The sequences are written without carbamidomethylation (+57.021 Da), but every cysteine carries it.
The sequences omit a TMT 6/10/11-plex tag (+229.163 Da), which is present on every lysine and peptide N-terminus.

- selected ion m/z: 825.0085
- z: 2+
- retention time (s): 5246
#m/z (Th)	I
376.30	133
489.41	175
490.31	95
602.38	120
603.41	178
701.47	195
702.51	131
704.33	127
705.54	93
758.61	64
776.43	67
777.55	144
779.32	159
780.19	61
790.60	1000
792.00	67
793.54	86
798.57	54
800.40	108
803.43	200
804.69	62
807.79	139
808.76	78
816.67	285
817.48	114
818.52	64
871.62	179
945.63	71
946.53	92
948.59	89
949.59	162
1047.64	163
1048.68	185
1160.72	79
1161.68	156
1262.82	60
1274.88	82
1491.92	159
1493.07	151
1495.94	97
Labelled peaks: 376.30 = y1 +K, 489.41 = y2 +L, 603.41 = y3 +N, 704.33 = y4 +T, 948.59 = y6 +ML, 1047.64 = y7 +V, 602.38 = b4, 701.47 = b5 +V, 945.63 = b7 +ML
Proposed sequence: SATIVMLTNLK (confidence 99%)
Formula: C68[13C]8H135N15[15N]2O20S; Calculated monoisotopic mass: 1647.9999 Da; Error: +1.5 ppm; Intensity explained: 22%; Bond coverage: 6 of 10; Measured neutral mass: 1648.002 Da

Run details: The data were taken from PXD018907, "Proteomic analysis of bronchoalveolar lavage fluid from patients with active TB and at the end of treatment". Derived from Homo sapiens. Sample conditions: material: bronchoalveolar lavage fluid supernatant; mixed groups: active TB pretreatment and end of treatment in one TMT set; extract: albumin and IgG depleted, C18 StageTip fractionated peptides; fraction: fraction 9. The proteins were cleaved with trypsin. Measured on Orbitrap Fusion Lumos (CID). The fragment scans are low resolution (about ±0.5 m/z).